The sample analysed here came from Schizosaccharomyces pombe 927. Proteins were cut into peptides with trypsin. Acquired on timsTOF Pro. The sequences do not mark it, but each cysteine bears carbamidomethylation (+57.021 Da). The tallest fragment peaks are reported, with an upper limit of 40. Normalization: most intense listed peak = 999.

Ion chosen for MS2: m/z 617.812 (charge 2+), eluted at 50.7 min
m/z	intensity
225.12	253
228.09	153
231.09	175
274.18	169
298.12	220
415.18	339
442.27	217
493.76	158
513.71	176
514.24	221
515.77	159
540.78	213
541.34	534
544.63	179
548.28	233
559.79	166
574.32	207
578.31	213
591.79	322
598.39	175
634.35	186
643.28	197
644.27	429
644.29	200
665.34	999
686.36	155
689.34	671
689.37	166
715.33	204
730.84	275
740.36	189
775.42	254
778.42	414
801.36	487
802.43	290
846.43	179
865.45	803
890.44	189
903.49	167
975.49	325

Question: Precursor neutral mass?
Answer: 1233.609 Da; that is (m/z − 1.00728) times 2.

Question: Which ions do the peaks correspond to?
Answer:
- y5, 574.32
- y6, 689.34
- y7, 802.43
- y8, 903.49
- b2, 231.09
- y9-H2O++, 493.76
- b4-H2O, 415.18
- b6-H2O, 643.28

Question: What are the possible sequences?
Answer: TETTIDELANK
Est. probability: 0.99